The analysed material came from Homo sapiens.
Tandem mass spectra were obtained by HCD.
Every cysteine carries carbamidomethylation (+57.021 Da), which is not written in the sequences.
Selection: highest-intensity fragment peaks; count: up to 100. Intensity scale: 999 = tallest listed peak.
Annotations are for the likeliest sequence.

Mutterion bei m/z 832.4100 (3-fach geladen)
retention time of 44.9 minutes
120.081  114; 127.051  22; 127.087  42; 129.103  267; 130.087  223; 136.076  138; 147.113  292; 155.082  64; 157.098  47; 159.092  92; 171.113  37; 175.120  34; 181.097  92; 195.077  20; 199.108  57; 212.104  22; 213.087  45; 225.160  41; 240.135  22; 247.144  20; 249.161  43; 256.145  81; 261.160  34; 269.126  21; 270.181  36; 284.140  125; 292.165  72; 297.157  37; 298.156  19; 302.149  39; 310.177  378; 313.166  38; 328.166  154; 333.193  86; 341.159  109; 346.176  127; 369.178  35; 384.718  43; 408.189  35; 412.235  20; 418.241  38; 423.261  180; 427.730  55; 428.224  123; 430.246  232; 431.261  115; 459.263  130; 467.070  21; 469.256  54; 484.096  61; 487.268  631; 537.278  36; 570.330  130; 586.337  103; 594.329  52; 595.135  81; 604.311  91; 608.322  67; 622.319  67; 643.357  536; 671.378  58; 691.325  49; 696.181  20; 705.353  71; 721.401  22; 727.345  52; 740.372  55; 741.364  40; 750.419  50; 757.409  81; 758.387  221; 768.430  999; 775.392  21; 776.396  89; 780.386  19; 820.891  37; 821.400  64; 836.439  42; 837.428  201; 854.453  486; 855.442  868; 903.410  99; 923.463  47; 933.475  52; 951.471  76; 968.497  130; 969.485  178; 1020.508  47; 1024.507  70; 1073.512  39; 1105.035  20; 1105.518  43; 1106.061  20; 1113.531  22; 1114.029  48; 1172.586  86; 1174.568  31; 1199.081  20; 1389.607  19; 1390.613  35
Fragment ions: 127.087 b2-NH3++; 129.103 y1-H2O; 130.087 y1-NH3; 136.076 imm Y; 147.113 y1; 159.092 imm W; 269.126 internal PNG; 333.193 y2; 341.159 internal GPW; 412.235 y3-H2O; 427.730 y8++; 430.246 y3; 469.256 y4-H2O; 487.268 y4; 586.337 y5; 643.357 y6; 740.372 y7-NH3; 821.400 b14++; 837.428 y8-NH3; 854.453 y8; 951.471 y9-NH3; 968.497 y9; 1024.507 b19-H2O++; 1073.512 b20-NH3++; 1113.531 y20++; 1114.029 y20++ isotope
Interpretation: LRNNYAPPRGDLCNPNGVGPWK - high, 90%
Modifications: only the fixed ones; Formula: C109H167N35O31S; Theoretical neutral mass: 2494.2288 Da; Mass error: -8.3 ppm; Matched intensity: 38%; Cleavages seen: 9 of 21; Protein: Phenylethanolamine N-methyltransferase (PNMT, P11086); Precursor neutral mass: 2494.208 Da